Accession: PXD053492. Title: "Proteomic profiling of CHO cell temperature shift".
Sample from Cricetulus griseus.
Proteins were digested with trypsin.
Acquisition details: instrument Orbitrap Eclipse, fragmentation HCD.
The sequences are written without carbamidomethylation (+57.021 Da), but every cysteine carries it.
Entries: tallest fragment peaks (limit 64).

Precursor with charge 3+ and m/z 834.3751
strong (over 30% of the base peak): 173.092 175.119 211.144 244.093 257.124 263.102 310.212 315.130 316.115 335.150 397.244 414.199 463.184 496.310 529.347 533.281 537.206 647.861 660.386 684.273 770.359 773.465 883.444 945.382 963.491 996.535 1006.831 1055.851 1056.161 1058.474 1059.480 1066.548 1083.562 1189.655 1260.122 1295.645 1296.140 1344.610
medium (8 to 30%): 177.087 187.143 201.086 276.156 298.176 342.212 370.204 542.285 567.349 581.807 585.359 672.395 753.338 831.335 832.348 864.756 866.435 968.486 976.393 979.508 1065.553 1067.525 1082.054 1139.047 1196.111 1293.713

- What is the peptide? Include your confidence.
  AQGLPWSCTVEDVLNFFSDCR
Conf.: 99%

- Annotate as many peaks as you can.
  y1	175.119
b3	257.124
y2	335.150
a4	342.212
b4	370.204
y4	537.206
y5	684.273
y6	831.335
y7	945.382
y8	1058.474
y8 M+1	1059.480
b12	1344.610

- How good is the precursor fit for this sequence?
  The error is -4.7 ppm relative to the theoretical m/z of 834.3790.

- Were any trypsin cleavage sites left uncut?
  Missed sites: 0.

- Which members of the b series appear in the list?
  b3, b4 and b12.

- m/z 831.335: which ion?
  The ion observed at m/z 831.335 is y6. It represents the last 6 residues (FFSDCR), charge 1+.